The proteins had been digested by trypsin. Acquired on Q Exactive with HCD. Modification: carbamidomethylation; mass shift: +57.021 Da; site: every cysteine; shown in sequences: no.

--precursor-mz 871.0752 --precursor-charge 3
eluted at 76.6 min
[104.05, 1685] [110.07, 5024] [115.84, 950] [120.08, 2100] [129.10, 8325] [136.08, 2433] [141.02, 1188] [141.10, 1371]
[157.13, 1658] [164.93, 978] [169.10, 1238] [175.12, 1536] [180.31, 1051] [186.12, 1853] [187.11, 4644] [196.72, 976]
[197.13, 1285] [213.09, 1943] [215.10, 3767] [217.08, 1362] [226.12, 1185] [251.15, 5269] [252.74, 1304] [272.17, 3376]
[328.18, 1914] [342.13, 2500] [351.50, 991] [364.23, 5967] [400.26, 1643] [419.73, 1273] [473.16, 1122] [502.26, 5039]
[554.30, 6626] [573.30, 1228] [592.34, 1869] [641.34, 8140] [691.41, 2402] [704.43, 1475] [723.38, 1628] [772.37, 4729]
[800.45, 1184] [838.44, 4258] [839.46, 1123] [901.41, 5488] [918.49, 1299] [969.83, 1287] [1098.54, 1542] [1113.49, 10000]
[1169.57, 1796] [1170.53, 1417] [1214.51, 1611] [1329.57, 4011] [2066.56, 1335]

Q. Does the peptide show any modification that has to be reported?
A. Yes, the peptide has oxidation on M7.

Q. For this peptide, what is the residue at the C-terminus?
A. Arginine, symbol R.

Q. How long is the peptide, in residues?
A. It contains 23 residues.

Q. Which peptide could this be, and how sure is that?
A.
1. LHILDVM[Oxidation]MEAIDTPDEMSPNAPR 98%

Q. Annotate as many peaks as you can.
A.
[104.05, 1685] [imm. M] [110.07, 5024] [imm. H] [115.84, 950] [unassigned] [120.08, 2100] [unassigned] [129.10, 8325] [unassigned] [136.08, 2433] [unassigned] [141.02, 1188] [unassigned] [141.10, 1371] [internal-AP-CO]
[157.13, 1658] [unassigned] [164.93, 978] [unassigned] [169.10, 1238] [internal-AP] [175.12, 1536] [y1] [180.31, 1051] [unassigned] [186.12, 1853] [unassigned] [187.11, 4644] [internal-DV-CO] [196.72, 976] [unassigned]
[197.13, 1285] [unassigned] [213.09, 1943] [internal-PD] [215.10, 3767] [internal-DV] [217.08, 1362] [internal-DT] [226.12, 1185] [unassigned] [251.15, 5269] [b2] [252.74, 1304] [unassigned] [272.17, 3376] [y2]
[328.18, 1914] [internal-LDV] [342.13, 2500] [internal-PDE] [351.50, 991] [unassigned] [364.23, 5967] [b3] [400.26, 1643] [unassigned] [419.73, 1273] [b7^2] [473.16, 1122] [internal-PDEM] [502.26, 5039] [unassigned]
[554.30, 6626] [y5] [573.30, 1228] [unassigned] [592.34, 1869] [b5] [641.34, 8140] [y6] [691.41, 2402] [b6] [704.43, 1475] [unassigned] [723.38, 1628] [unassigned] [772.37, 4729] [y7]
[800.45, 1184] [unassigned] [838.44, 4258] [b7] [839.46, 1123] [unassigned] [901.41, 5488] [y8] [918.49, 1299] [unassigned] [969.83, 1287] [unassigned] [1098.54, 1542] [b9] [1113.49, 10000] [y10]
[1169.57, 1796] [b10] [1170.53, 1417] [b21^2] [1214.51, 1611] [unassigned] [1329.57, 4011] [y12] [2066.56, 1335] [unassigned]

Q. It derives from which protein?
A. Polyribonucleotide nucleotidyltransferase (pnp, Q8CJQ6), residues 559 to 581.

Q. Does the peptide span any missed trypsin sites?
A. No missed sites.

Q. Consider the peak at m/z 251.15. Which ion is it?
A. The peak at m/z 251.15 belongs to b2, i.e. the first 2 residues (LH), charge 1+.

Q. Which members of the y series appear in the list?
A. y1, y2, y5, y6, y7, y8, y10 and y12.